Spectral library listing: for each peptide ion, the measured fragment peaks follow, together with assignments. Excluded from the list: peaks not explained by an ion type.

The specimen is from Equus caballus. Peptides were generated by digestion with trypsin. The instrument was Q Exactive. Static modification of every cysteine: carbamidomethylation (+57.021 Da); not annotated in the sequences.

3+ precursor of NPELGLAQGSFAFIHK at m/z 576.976
120.081 (100) "F immonium"
284.172 (63) "y2"
110.072 (61) "H immonium"
129.103 (47) "y1-H2O"
147.113 (42) "y1"
101.072 (31) "Q immonium"
266.161 (29) "y2-H2O"
906.486 (28) "y8"
195.077 (23) "b2-NH3"
212.103 (22) "b2"
544.325 (21) "y4"
130.087 (20) "y1-NH3"
171.113 (18) "int. LG"
143.118 (17) "int. LG-CO"
624.336 (17) "b6"
615.362 (17) "y5"
324.119 (17) "b3-NH3"
397.256 (16) "y3"
341.146 (15) "b3"
227.103 (13) "int. PE"
251.150 (13) "int. IH"
762.431 (13) "y6"
200.103 (12) "int. AQ"
511.251 (12) "b5"
381.718 (11) "y6++"
494.224 (9) "b5-NH3"
199.108 (9) "int. PE-CO"
102.056 (6) "E immonium"
Match probability: 99%